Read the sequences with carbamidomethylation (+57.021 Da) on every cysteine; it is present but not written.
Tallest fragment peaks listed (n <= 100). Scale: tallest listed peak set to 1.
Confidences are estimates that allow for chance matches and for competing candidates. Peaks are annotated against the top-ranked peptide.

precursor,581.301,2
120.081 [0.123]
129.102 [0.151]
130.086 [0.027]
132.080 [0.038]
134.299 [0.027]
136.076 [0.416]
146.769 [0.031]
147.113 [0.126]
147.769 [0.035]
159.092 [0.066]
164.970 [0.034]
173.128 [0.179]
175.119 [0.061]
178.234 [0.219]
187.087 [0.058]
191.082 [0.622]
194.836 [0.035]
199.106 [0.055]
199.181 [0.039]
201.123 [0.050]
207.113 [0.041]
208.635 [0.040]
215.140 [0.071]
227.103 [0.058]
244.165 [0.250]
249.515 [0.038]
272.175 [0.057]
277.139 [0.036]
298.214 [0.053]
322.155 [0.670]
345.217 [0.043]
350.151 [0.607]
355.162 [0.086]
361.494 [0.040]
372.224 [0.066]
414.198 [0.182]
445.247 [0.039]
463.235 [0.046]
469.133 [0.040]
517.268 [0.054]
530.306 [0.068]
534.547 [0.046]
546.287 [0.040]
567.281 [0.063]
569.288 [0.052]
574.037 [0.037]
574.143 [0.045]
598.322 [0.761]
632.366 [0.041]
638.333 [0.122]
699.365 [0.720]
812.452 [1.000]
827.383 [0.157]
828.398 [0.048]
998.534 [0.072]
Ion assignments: 129.102 (y1-H2O+); 130.086 (y1-NH3+); 136.076 (Y immonium); 147.113 (y1+); 159.092 (W immonium); 199.106 (int(TP)); 215.140 (int(LT)); 227.103 (int(PE)); 244.165 (y2+); 322.155 (a2+); 350.151 (b2+); 355.162 (int(PEGA)); 372.224 (y4+); 463.235 (b3+); 598.322 (y6+); 699.365 (y7+); 812.452 (y8+); 998.534 (y9+)
Plausible peptides: {"YWLTPEGAPK": 0.99}
Modified residues: none; Elemental formula: C56H80N12O15; Theoretical neutral mass: 1160.5866 Da; Explained intensity: 64%; Bond coverage: 7 of 9; Precursor neutral mass: 1160.587 Da

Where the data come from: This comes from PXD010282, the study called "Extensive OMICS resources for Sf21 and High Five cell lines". Species in the dataset: Spodoptera frugiperda and Trichoplusia ni. Sample details: strain: High Five; material: cells; extract: tryptic peptides, high pH reversed-phase prefractionated; method: MaxQuant Andromeda peak list, HCD FTMS. For digestion, trypsin was used. Fragment peaks have been charge-reduced to 1+ wherever their charge could be determined.